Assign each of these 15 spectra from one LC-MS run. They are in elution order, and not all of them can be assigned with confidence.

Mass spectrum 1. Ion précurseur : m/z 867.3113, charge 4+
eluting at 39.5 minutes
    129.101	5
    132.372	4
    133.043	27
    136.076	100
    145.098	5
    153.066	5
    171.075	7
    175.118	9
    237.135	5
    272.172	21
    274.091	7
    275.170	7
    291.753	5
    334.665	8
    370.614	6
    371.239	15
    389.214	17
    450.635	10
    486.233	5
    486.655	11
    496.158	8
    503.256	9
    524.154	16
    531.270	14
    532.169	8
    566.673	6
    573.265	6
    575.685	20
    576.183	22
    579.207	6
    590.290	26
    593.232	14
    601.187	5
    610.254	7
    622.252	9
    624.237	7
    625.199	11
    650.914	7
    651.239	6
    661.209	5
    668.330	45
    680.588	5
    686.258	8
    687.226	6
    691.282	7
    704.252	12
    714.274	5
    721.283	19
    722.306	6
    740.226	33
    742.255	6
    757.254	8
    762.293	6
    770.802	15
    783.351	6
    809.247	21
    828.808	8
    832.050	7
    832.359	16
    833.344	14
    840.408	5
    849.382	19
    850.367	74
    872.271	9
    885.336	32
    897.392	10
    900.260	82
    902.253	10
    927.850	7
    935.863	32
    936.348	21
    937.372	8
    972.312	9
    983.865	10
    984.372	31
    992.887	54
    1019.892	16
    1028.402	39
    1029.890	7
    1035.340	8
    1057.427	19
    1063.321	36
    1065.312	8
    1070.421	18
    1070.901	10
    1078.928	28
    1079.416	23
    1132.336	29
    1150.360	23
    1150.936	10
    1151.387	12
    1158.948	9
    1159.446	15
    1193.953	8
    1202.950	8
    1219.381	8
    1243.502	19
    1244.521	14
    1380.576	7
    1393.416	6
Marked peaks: 175.118 = y1, 272.172 = y2, 371.239 = y3, 531.270 = y4, 668.330 = y5, 334.665 = y5(2+), 783.351 = y6, 897.392 = y7, 1057.427 = y8, 1243.502 = y9, 622.252 = y9(2+), 1380.576 = y10, 770.802 = y11(2+), 885.336 = y13(2+), 935.863 = y14(2+), 624.237 = y14(3+), 992.887 = y15(2+), 1028.402 = y16(2+), 1078.928 = y17(2+), 1158.948 = y18(2+), 524.154 = b4, 625.199 = b5, 740.226 = b6, 370.614 = b6(2+), 900.260 = b7, 450.635 = b7(2+), 1063.321 = b8, 532.169 = b8(2+), 1150.360 = b9, 575.685 = b9(2+), 762.293 = y11-17(2+), 983.865 = y15-18(2+), 984.372 = y15-17(2+), 1019.892 = y16-17(2+), 1070.421 = y17-17(2+), 1193.953 = y19-17(2+), 1132.336 = b9-18, 566.673 = b9-18(2+), 1393.416 = b11-18, 1035.340 = b17-17(2+), 133.043 = a1, 496.158 = a4, 576.183 = int(WC[+57.0215]ND), 136.076 = imm Y, 1159.446 = y18(2+) iso1
Plausible peptides:
- C[+57.0215]DQ[-17.0265]HTDC[+57.0215]YSC[+57.0215]TANTNDC[+57.0215]HWC[+57.0215]NDHC[+57.0215]VPR: more likely than not

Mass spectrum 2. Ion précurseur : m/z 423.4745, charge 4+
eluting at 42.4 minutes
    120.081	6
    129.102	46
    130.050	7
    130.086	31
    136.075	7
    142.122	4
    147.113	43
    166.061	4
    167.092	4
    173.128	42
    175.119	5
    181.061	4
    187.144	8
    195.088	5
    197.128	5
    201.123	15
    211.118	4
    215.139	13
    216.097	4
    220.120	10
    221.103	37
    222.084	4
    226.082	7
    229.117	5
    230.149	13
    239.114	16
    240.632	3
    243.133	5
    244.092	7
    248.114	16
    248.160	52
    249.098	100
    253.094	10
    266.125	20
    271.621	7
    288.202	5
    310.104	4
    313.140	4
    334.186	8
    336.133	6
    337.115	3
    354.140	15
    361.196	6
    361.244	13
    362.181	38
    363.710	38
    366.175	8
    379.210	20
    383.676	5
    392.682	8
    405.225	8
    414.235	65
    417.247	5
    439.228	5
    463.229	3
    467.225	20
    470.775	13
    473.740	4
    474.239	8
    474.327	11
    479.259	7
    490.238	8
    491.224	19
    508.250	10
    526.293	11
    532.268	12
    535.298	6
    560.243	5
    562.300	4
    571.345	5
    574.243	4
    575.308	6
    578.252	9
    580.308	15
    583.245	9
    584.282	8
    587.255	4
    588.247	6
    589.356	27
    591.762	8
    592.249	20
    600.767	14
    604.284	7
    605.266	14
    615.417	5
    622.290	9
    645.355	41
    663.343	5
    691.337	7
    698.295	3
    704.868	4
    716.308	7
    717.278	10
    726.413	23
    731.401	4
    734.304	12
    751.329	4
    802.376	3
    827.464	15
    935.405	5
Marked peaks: 147.113 = y1, 248.160 = y2, 361.244 = y3, 474.327 = y4, 589.356 = y5, 726.413 = y6, 363.710 = y6(2+), 827.464 = y7, 414.235 = y7(2+), 470.775 = y8(2+), 535.298 = y9(2+), 266.125 = b2, 379.210 = b3, 508.250 = b4, 622.290 = b5, 751.329 = b6, 129.102 = y1-18, 130.086 = y1-17, 230.149 = y2-18, 571.345 = y5-18, 405.225 = y7-18(2+), 526.293 = y9-18(2+), 704.868 = y12-17(2+), 248.114 = b2-18, 249.098 = b2-17, 361.196 = b3-18, 362.181 = b3-17, 490.238 = b4-18, 491.224 = b4-17, 604.284 = b5-18, 605.266 = b5-17, 734.304 = b6-17, 600.767 = b10-17(2+), 187.144 = int(LT-28), 197.128 = int(LT-18), 201.123 = int(DI-28), 211.118 = int(TH-28), 215.139 = int(LT), 216.097 = int(EN-28), 221.103 = int(TH-18), 226.082 = int(EN-18), 229.117 = int(DI), 239.114 = int(TH), 243.133 = int(LE), 244.092 = int(EN), 253.094 = int(HD), 336.133 = int(THD-18), 354.140 = int(THD), 366.175 = int(HDI), 467.225 = int(LTHD), 479.259 = int(HDII)
Plausible peptides:
- QHLENELTHDIITK: almost certain
PTMs: none
Formula: C73H119N21O25
Monoisotopic mass: 1689.8686 Da
Precursor error: +0.2 ppm
Bonds covered: 12 of 13
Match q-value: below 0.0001
Species: Homo sapiens
Termini: one end was not made by the enzyme

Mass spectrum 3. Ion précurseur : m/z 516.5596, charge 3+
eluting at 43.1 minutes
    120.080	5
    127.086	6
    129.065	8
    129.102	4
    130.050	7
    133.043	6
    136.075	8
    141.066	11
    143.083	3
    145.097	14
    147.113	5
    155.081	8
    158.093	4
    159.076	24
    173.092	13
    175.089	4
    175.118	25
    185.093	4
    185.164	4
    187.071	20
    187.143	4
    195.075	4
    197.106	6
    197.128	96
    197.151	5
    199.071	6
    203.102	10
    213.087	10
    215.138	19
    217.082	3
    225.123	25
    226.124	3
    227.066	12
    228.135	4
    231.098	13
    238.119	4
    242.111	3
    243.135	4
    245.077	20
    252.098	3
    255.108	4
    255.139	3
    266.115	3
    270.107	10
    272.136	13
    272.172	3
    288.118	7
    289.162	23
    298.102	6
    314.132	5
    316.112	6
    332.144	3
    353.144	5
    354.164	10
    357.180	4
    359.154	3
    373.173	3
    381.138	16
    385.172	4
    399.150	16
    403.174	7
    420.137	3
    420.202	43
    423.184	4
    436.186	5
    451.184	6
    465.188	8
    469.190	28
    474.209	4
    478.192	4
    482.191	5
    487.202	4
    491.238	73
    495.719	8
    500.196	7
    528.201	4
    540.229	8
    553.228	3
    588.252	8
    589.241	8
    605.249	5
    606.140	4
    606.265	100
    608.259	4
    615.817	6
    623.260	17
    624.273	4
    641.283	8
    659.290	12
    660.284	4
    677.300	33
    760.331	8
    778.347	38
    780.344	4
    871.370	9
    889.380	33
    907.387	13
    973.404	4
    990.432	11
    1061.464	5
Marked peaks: 175.118 = y1, 289.162 = y2, 420.202 = y3, 491.238 = y4, 606.265 = y5, 677.300 = y6, 778.347 = y7, 907.387 = y8, 990.432 = y9, 495.719 = y9(2+), 1061.464 = y10, 243.135 = b2, 487.202 = b4, 641.283 = b6, 871.370 = b8, 158.093 = y1-17, 272.136 = y2-17, 403.174 = y3-17, 474.209 = y4-17, 588.252 = y5-18, 589.241 = y5-17, 659.290 = y6-18, 660.284 = y6-17, 760.331 = y7-18, 889.380 = y8-18, 973.404 = y9-17, 225.123 = b2-18, 354.164 = b3-18, 469.190 = b4-18, 540.229 = b5-18, 623.260 = b6-18, 215.138 = a2, 127.086 = int(AT[-18.0106]-28), 145.097 = int(TA-28), 155.081 = int(AT[-18.0106]), 159.076 = int(DA-28), 173.092 = int(TA), 185.093 = int(T[-18.0106]E-28), 187.071 = int(DA), 195.075 = int(T[-18.0106]E-18), 203.102 = int(ET-28), 213.087 = int(T[-18.0106]E), 217.082 = int(ED-28), 227.066 = int(ED-18), 231.098 = int(ET), 245.077 = int(ED), 252.098 = int(DAT[-18.0106]-18), 270.107 = int(DAT[-18.0106]), 288.118 = int(TAD), 298.102 = int(EDA-18), 314.132 = int(T[-18.0106]ET), 316.112 = int(EDA), 359.154 = int(TADA), 385.172 = int(AT[-18.0106]ET), 399.150 = int(EDAT[-18.0106])
Plausible peptides:
- ELEDAT[-18.0106]ETADAMNR: more likely than not
- ELEDATE[-18.0106]TADAMNR: less likely
Species: Homo sapiens

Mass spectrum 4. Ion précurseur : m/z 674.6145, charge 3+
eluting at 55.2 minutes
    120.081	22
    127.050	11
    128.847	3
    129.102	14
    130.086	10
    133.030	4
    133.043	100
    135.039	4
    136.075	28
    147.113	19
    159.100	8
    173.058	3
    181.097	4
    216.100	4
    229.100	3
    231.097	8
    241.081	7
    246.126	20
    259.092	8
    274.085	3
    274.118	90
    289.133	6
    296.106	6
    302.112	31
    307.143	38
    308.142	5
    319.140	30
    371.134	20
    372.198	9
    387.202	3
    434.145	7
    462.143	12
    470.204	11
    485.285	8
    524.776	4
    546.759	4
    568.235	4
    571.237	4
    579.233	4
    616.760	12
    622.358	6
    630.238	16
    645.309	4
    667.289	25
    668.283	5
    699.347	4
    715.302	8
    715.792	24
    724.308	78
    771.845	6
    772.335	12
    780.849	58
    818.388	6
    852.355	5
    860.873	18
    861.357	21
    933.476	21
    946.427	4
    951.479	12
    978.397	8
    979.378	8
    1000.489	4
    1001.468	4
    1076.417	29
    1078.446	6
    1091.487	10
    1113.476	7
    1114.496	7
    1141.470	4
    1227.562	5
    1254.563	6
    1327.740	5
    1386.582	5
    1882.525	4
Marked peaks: 147.113 = y1, 307.143 = y2, 470.204 = y3, 630.238 = y4, 979.378 = y7, 1076.417 = y8, 616.760 = y9(2+), 667.289 = y10(2+), 724.308 = y11(2+), 780.849 = y12(2+), 860.873 = y13(2+), 302.112 = b3, 462.143 = b4, 946.427 = b8, 129.102 = y1-18, 130.086 = y1-17, 289.133 = y2-18, 371.134 = y5-18(2+), 715.302 = y11-18(2+), 715.792 = y11-17(2+), 771.845 = y12-18(2+), 772.335 = y12-17(2+), 852.355 = y13-17(2+), 127.050 = a2, 274.118 = a3, 216.100 = int(NT), 372.198 = int(NTR), 485.285 = int(LNTR), 120.081 = imm F, 133.043 = imm C(cam), 136.075 = imm Y
Plausible peptides:
- N[-17.0265]GFC[+57.0215]LNTRPGYEC[+57.0215]YC[+57.0215]K: about even
- NGFC[+57.0215]LN[-17.0265]TRPGYEC[+57.0215]YC[+57.0215]K: less likely

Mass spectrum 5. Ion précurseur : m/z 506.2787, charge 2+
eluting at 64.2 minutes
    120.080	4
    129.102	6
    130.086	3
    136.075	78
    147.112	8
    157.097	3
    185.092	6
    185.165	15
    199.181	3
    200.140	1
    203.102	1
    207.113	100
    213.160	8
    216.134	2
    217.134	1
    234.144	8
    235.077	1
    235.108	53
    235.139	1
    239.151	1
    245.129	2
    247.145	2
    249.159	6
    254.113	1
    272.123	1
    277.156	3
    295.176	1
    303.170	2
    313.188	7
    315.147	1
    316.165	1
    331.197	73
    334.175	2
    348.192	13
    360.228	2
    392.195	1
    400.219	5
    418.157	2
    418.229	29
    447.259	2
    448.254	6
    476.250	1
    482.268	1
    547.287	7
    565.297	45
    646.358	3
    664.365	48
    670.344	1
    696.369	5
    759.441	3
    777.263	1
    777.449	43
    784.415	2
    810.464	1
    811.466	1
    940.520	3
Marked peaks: 147.112 = y1, 234.144 = y2, 331.197 = y3, 418.229 = y4, 565.297 = y5, 664.365 = y6, 777.449 = y7, 940.520 = y8, 235.108 = b2, 348.192 = b3, 447.259 = b4, 129.102 = y1-18, 130.086 = y1-17, 216.134 = y2-18, 313.188 = y3-18, 400.219 = y4-18, 547.287 = y5-18, 646.358 = y6-18, 759.441 = y7-18, 207.113 = a2, 157.097 = int(SP-28), 185.092 = int(SP), 185.165 = int(LV-28), 213.160 = int(LV), 247.145 = int(VF), 249.159 = int(YL-28), 254.113 = int(SPS-18), 272.123 = int(SPS), 277.156 = int(YL), 316.165 = int(VFS-18), 334.175 = int(VFS), 360.228 = int(LVF), 120.080 = imm F, 136.075 = imm Y
Plausible peptides:
- AYLVFSPSK: almost certain
PTMs: none
Formula: C49H74N10O13
Monoisotopic mass: 1010.5437 Da
Precursor error: -0.8 ppm
Bonds covered: 8 of 8
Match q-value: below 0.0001
Species: Homo sapiens
Termini: one end was not made by the enzyme

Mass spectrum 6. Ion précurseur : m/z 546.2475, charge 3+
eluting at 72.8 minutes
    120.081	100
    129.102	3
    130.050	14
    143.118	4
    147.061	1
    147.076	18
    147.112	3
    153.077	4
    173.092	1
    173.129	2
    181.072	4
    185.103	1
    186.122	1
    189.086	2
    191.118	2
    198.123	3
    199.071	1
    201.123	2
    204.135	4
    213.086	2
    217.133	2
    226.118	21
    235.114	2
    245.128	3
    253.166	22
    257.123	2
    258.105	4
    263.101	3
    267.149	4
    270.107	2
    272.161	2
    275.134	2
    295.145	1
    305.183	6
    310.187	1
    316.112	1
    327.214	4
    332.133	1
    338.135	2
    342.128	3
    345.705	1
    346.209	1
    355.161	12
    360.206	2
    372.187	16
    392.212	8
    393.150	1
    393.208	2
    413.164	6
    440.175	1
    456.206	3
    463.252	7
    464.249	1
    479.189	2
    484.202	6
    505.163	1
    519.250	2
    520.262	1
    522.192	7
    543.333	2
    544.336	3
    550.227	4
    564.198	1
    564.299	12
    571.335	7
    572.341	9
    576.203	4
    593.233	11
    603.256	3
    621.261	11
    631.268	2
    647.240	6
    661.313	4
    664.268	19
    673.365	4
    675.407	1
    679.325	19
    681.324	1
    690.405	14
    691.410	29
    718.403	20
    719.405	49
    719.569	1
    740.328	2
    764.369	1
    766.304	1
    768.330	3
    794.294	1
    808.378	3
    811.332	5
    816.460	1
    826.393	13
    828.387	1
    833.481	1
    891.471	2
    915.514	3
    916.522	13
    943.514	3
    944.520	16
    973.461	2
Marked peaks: 147.112 = y1, 204.135 = y2, 305.183 = y3, 392.212 = y4, 463.252 = y5, 564.299 = y6, 679.325 = y7, 826.393 = y8, 973.461 = y9, 181.072 = b1, 393.150 = b3, 522.192 = b4, 593.233 = b5, 664.268 = b6, 811.332 = b7, 129.102 = y1-18, 186.122 = y2-18, 661.313 = y7-18, 808.378 = y8-18, 153.077 = a1, 316.112 = int(DEA), 342.128 = int(PDE), 413.164 = int(PDEA), 484.202 = int(PDEAA), 631.268 = int(PDEAAF), 120.081 = imm F
Plausible peptides:
- [+43.0058]-HPDEAAFFDTASTGK: highly likely
PTMs: carbamylation on the N-terminus
Formula: C71H101N19O26
Monoisotopic mass: 1635.7165 Da
Precursor error: +2.5 ppm
Bonds covered: 13 of 14
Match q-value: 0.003
Species: Homo sapiens

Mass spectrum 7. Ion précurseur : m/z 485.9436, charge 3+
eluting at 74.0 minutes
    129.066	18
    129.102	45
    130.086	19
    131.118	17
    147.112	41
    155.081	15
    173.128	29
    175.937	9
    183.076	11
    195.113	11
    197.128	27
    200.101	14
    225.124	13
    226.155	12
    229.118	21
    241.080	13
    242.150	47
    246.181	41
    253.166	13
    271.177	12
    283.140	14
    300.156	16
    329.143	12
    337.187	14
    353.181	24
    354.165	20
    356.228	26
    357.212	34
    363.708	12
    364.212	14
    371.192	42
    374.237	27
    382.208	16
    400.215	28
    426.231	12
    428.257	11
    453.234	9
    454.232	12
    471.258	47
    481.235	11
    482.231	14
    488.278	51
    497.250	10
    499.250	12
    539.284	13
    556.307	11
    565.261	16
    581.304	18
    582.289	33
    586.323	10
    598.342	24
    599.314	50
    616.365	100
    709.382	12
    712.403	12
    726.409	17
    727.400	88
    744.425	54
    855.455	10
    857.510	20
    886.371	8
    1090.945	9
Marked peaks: 147.112 = y1, 246.181 = y2, 374.237 = y3, 616.365 = y5, 744.425 = y6, 857.510 = y7, 271.177 = b2, 400.215 = b3, 471.258 = b4, 599.314 = b5, 300.156 = b5(2+), 712.403 = b6, 129.102 = y1-18, 130.086 = y1-17, 356.228 = y3-18, 357.212 = y3-17, 726.409 = y6-18, 727.400 = y6-17, 363.708 = y6-18(2+), 253.166 = b2-18, 382.208 = b3-18, 454.232 = b4-17, 581.304 = b5-18, 582.289 = b5-17, 200.101 = int(AQ), 229.118 = int(VE), 242.150 = int(QL), 329.143 = int(EAQ), 353.181 = int(LQE-18), 371.192 = int(LQE), 499.250 = int(QLQE)
Plausible peptides:
- [+43.0058]-KVEAQLQELQVK: highly likely
PTMs: carbamylation on the N-terminus
Formula: C63H110N18O21
Monoisotopic mass: 1454.8093 Da
Precursor error: -0.2 ppm
Bonds covered: 9 of 11
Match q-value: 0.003
Species: Homo sapiens

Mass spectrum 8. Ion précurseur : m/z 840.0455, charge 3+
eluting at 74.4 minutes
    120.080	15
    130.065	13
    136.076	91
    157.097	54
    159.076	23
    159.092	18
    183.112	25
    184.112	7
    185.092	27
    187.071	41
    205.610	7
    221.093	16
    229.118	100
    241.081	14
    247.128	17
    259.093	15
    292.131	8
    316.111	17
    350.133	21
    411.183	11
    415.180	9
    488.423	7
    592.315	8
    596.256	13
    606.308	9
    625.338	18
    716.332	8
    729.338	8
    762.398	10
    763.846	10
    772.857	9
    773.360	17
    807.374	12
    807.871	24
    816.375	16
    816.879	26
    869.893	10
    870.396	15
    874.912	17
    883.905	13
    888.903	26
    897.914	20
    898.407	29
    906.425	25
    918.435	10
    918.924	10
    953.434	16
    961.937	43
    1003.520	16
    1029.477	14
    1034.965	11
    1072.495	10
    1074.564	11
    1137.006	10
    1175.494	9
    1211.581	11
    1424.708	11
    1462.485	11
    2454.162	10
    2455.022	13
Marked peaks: 247.128 = y2, 596.256 = y5, 185.092 = b2, 411.183 = b4, 1003.520 = b10, 1074.564 = b11, 606.308 = b12(2+), 772.857 = b15(2+), 816.375 = b16(2+), 897.914 = b17(2+), 961.937 = b18(2+), 229.118 = y2-18, 415.180 = y4-18, 763.846 = b15-18(2+), 807.374 = b16-18(2+), 888.903 = b17-18(2+), 953.434 = b18-17(2+), 1034.965 = b19-17(2+), 157.097 = a2, 159.076 = int(GE-28), 187.071 = int(GE), 221.093 = int(YG), 241.081 = int(EE-18), 259.093 = int(EE), 292.131 = int(YQ), 316.111 = int(GEE), 350.133 = int(YGE), 136.076 = imm Y, 773.360 = b15(2+) iso1, 807.871 = b16-18(2+) iso1, 816.879 = b16(2+) iso1
Plausible peptides:
- SPPEISHGVVAHMSDSYQYGEEV: highly likely
PTMs: none
Formula: C109H160N28O39S
Monoisotopic mass: 2517.1118 Da
Precursor error: +1.1 ppm
Bonds covered: 10 of 22
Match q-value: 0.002
Species: Homo sapiens
Termini: one end was not made by the enzyme

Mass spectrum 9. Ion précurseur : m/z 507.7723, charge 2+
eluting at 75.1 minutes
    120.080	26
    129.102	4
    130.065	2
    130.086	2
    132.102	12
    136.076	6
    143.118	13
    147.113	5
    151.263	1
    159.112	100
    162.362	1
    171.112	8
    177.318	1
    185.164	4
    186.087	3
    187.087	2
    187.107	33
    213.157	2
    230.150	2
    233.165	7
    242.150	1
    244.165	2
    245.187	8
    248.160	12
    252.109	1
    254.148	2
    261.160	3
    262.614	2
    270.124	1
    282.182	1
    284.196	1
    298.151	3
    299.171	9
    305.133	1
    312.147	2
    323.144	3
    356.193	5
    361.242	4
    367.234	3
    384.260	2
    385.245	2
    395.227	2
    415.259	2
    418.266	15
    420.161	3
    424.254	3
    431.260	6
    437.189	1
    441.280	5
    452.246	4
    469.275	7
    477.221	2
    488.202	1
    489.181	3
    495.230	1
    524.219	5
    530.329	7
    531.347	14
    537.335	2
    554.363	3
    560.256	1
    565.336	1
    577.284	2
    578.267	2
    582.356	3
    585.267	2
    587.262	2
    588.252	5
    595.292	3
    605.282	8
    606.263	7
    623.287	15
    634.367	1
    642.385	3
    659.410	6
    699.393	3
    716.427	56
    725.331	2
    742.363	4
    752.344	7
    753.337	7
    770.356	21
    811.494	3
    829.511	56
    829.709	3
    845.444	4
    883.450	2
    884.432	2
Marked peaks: 132.102 = y1, 245.187 = y2, 186.087 = b2, 323.144 = b3, 437.189 = b4, 524.219 = b5, 262.614 = b5(2+), 623.287 = b6, 312.147 = b6(2+), 770.356 = b7, 305.133 = b3-18, 420.161 = b4-17, 605.282 = b6-18, 606.263 = b6-17, 752.344 = b7-18, 753.337 = b7-17, 595.292 = a6, 742.363 = a7, 120.080 = imm F
Plausible peptides:
- QGHNSVFLI: almost certain
PTMs: none
Formula: C46H71N13O13
Monoisotopic mass: 1013.5294 Da
Precursor error: +0.6 ppm
Bonds covered: 7 of 8
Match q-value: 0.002
Species: Homo sapiens
Termini: one end was not made by the enzyme

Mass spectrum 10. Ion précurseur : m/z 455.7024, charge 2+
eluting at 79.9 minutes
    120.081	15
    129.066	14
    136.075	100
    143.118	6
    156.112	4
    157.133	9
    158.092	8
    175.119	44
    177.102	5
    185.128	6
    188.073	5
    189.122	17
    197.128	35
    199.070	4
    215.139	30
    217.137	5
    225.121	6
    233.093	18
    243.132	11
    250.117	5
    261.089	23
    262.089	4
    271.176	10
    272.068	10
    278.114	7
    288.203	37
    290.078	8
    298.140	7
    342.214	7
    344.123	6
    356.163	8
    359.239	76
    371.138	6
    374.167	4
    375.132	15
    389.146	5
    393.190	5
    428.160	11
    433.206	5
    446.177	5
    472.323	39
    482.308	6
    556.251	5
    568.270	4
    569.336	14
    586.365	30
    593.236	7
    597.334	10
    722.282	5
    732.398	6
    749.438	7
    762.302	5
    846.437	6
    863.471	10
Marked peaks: 189.122 = y2, 290.078 = b2, 389.146 = b3, 446.177 = b4, 593.236 = b5, 722.282 = b6, 272.068 = b2-18, 371.138 = b3-18, 428.160 = b4-18, 262.089 = a2, 120.081 = imm F
Plausible peptides:
- EC[+57.0215]VGFEAV: about even

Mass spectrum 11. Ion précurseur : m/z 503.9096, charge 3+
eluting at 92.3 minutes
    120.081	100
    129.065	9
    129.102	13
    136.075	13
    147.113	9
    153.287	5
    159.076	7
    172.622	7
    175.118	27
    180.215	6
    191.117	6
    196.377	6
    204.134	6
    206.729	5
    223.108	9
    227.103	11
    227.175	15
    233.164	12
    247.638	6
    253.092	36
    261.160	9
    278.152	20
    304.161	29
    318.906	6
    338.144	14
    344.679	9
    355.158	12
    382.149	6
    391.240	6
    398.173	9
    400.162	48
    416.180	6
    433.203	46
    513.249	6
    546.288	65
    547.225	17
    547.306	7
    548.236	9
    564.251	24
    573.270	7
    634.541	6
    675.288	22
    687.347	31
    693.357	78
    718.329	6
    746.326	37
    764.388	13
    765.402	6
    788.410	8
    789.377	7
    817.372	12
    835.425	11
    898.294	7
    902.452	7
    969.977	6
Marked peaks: 175.118 = y1, 304.161 = y2, 433.203 = y3, 546.288 = y4, 693.357 = y5, 764.388 = y6, 835.425 = y7, 253.092 = b2, 400.162 = b3, 547.225 = b4, 675.288 = b5, 338.144 = b5(2+), 746.326 = b6, 817.372 = b7, 416.180 = y3-17, 382.149 = b3-18, 718.329 = a6, 233.164 = int(FL-28), 261.160 = int(FL), 120.081 = imm F
Plausible peptides:
- DHFFQAAFLEER: almost certain
PTMs: none
Formula: C70H96N18O20
Monoisotopic mass: 1508.7048 Da
Precursor error: +1.4 ppm
Bonds covered: 10 of 11
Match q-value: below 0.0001
Species: Homo sapiens
Termini: one end was not made by the enzyme

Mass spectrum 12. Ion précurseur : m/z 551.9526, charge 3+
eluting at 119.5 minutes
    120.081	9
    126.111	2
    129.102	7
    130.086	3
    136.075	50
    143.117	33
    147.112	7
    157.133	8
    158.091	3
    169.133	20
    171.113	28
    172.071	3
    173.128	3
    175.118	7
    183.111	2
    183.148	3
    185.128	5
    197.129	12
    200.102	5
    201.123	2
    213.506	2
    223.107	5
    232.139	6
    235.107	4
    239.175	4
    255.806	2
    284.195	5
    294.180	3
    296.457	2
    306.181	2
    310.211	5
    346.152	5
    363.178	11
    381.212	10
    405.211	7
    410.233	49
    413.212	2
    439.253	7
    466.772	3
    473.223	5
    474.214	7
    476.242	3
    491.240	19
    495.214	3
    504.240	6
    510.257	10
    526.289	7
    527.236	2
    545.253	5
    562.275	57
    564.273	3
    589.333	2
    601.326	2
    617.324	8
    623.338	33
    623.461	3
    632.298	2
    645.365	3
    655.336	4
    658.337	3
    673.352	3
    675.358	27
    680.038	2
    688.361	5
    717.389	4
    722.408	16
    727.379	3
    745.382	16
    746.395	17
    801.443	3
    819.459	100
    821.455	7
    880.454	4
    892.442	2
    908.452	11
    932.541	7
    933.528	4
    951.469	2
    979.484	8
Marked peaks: 175.118 = y1, 232.139 = y2, 363.178 = y3, 491.240 = y4, 562.275 = y5, 675.358 = y6, 746.395 = y7, 504.240 = b5, 617.324 = b6, 688.361 = b7, 745.382 = b8, 908.452 = b9, 979.484 = b10, 158.091 = y1-17, 346.152 = y3-17, 473.223 = y4-18, 474.214 = y4-17, 545.253 = y5-17, 658.337 = y6-17, 727.379 = b8-18, 223.107 = a2, 589.333 = a6, 717.389 = a8, 880.454 = a9, 284.195 = int(VAI), 405.211 = int(IAGY), 136.075 = imm Y
Plausible peptides:
- SYT[-18.0106]VAIAGYALAQMGR: about even
- S[-18.0106]YTVAIAGYALAQMGR: less likely
Species: Homo sapiens

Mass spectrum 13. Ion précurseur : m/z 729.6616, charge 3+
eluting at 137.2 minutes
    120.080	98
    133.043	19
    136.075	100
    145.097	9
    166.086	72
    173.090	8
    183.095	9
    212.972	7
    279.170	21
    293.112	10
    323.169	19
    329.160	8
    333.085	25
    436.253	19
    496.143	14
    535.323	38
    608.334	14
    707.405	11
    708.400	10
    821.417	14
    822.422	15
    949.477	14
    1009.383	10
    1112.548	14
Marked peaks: 166.086 = y1, 279.170 = y2, 173.090 = b2, 608.334 = b6, 707.405 = b7, 145.097 = a2, 293.112 = int(YE), 323.169 = int(PPQ), 333.085 = int(C[+57.0215]GD), 436.253 = int(PPQI), 535.323 = int(PPQIV), 120.080 = imm F, 133.043 = imm C(cam), 136.075 = imm Y
Plausible peptides:
- ATPPQIVNGDQYC[+57.0215]GDYELF: highly likely
PTMs: carbamidomethylation on C13
Formula: C97H139N23O33S
Monoisotopic mass: 2185.9626 Da
Precursor error: +0.2 ppm
Bonds covered: 5 of 18
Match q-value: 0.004
Species: Homo sapiens
Termini: one end was not made by the enzyme

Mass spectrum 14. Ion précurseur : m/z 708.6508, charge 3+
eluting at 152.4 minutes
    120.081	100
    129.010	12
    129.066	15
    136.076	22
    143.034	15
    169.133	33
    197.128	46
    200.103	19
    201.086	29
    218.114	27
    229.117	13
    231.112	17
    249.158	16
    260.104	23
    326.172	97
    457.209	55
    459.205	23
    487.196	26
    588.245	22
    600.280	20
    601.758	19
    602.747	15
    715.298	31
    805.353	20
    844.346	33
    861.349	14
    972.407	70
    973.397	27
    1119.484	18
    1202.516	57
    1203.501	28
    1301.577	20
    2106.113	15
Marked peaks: 218.114 = y2, 805.353 = y7, 487.196 = b4, 600.280 = b5, 715.298 = b6, 844.346 = b7, 972.407 = b8, 1119.484 = b9, 200.103 = y2-18, 201.086 = y2-17, 1202.516 = b10-18, 1203.501 = b10-17, 601.758 = b10-18(2+), 1301.577 = b11-18, 169.133 = int(VP-28), 197.128 = int(VP), 229.117 = int(LD), 326.172 = int(PVE), 457.209 = int(PVEM), 120.081 = imm F
Plausible peptides:
- DSFHLDEQFTVPVEMMQA: highly likely
PTMs: none
Formula: C93H138N22O31S2
Monoisotopic mass: 2122.9340 Da
Precursor error: -1.6 ppm
Bonds covered: 8 of 17
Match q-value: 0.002
Species: Homo sapiens
Termini: one end was not made by the enzyme

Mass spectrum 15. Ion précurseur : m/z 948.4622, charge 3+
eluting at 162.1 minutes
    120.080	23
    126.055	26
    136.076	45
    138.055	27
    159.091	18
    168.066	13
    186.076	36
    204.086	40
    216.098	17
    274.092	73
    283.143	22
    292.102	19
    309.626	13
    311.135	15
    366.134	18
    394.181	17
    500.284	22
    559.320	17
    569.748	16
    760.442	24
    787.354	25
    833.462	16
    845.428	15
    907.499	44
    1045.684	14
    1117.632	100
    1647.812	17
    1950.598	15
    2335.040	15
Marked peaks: 500.284 = y4, 760.442 = y6, 907.499 = y7, 1117.632 = y9, 559.320 = y9(2+), 311.135 = b2, 394.181 = b3-18, 283.143 = a2, 216.098 = int(NT), 120.080 = imm F, 136.076 = imm Y, 159.091 = imm W
Plausible peptides:
- FYTEDGNWDLVGNNTPIFFIRDPI: about even

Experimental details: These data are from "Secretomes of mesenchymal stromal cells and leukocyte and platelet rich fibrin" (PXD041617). Taxon: Homo sapiens. Cleavage enzyme: trypsin. Note that the data were acquired on LTQ Orbitrap Elite with HCD fragmentation.